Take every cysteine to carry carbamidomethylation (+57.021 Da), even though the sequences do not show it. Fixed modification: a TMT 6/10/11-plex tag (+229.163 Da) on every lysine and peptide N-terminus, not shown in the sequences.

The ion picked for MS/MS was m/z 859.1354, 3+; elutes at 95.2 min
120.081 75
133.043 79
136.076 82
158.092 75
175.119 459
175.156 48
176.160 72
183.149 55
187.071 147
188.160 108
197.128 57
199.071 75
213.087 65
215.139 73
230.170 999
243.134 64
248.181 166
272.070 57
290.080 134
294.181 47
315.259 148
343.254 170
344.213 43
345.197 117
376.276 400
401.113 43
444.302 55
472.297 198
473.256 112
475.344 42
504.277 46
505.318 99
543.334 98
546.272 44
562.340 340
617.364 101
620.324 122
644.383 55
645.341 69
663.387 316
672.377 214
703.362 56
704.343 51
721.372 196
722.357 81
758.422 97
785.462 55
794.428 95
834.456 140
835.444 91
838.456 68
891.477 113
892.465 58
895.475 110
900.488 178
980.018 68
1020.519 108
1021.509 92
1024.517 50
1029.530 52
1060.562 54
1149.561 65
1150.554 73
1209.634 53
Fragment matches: 175.119 is y1; 504.277 is y4; 617.364 is y5; 1060.562 is y9; 838.456 is y12^2+; 343.254 is b1; 472.297 is b2; 543.334 is b3; 672.377 is b4; 785.462 is b5; 900.488 is b6; 1029.530 is b7; 758.422 is b9^2+; 980.018 is b13^2+; 158.092 is y1-17; 315.259 is a1; 444.302 is a2; 644.383 is a4; 230.170 is tag ion
Match: LEAELDEEKNTVELLTDR
Assignment confidence: 99%
Modifications: only the fixed ones
Molecular formula: C105[13C]8H189N25[15N]2O40
Theoretical neutral mass: 2574.3794 Da
Intensity explained: 41%
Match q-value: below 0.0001
From protein: Cingulin (Cgn, P59242)
Protein positions: 962-979
Precursor neutral mass: 2574.384 Da

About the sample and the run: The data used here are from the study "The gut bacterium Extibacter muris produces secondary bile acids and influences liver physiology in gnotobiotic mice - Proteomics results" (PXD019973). The biological material was derived from Mus musculus. The sample: material: liver. Digest: trypsin. Note that the instrument was Q Exactive HF.